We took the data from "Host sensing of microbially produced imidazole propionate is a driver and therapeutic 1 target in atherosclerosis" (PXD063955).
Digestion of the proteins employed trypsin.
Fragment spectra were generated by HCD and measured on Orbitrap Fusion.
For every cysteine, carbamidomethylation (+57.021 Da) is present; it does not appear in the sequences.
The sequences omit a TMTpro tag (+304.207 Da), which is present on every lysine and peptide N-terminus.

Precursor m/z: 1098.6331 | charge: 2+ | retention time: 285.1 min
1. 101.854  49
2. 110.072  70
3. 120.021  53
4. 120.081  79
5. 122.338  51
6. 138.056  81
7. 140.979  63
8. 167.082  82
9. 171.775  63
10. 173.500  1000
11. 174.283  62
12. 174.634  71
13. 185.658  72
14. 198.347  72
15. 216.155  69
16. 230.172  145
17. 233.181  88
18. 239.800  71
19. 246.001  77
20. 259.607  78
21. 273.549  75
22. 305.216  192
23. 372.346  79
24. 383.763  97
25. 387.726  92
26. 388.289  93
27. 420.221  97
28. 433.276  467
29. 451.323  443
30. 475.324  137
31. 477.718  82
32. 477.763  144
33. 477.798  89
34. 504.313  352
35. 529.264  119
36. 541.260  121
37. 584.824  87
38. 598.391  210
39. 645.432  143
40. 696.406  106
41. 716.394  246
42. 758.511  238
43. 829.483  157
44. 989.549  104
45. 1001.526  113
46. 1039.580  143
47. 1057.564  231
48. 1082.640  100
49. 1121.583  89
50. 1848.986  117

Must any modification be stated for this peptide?
No modification to report.

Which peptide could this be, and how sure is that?
QAPDIGDLGTVNLFK, 0.99

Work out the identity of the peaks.
433.276  b1
451.323  y1
504.313  b2
716.394  b4
598.391  y2
305.216  tag ion
829.483  b5
1001.526  b7
120.081  imm(F)

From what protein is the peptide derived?
Mediator of RNA polymerase II transcription subunit 17 (Med17, Q8VCD5), residues 262 to 276.

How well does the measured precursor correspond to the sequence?
Theory gives m/z 1098.6296; the error is then +3.2 ppm.

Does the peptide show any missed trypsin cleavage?
None.

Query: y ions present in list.
y1 and y2.